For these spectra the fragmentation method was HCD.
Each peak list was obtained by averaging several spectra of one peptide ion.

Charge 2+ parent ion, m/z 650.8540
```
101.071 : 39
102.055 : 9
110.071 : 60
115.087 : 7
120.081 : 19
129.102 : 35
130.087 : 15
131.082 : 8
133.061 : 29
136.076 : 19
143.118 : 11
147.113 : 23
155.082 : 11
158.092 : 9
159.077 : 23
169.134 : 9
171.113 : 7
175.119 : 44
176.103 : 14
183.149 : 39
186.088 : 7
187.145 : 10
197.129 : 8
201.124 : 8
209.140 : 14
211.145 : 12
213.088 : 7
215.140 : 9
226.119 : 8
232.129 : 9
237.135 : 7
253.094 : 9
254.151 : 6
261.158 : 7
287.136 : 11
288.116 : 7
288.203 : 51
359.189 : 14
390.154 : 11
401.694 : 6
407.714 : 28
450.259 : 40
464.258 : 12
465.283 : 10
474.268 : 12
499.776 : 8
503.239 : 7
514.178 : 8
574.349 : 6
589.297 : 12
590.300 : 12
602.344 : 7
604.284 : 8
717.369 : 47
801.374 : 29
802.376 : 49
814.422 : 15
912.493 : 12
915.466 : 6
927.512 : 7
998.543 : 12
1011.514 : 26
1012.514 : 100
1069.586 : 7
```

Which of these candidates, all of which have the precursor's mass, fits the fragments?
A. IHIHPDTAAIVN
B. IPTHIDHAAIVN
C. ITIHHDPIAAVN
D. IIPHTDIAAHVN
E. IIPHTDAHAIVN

C, i.e. ITIHHDPIAAVN. b and y ion matches: 5 for A, 6 for B, 14 for C, 3 for D and 3 for E.

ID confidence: 99%
Assignments:
| m/z | ion |
|---|---|
| 133.061 | y1 |
| 232.129 | y2 |
| 215.140 | b2 |
| 465.283 | b4 |
| 602.344 | b5 |
| 717.369 | b6 |
| 359.189 | b6^2 |
| 814.422 | b7 |
| 407.714 | b7^2 |
| 927.512 | b8 |
| 464.258 | b8^2 |
| 998.543 | b9 |
| 499.776 | b9^2 |
| 1069.586 | b10 |
| 197.129 | b2-H2O |
| 187.145 | a2 |
| 574.349 | a5 |
| 390.154 | internal HHD |
| 503.239 | internal IHHD |
| 110.071 | immonium H |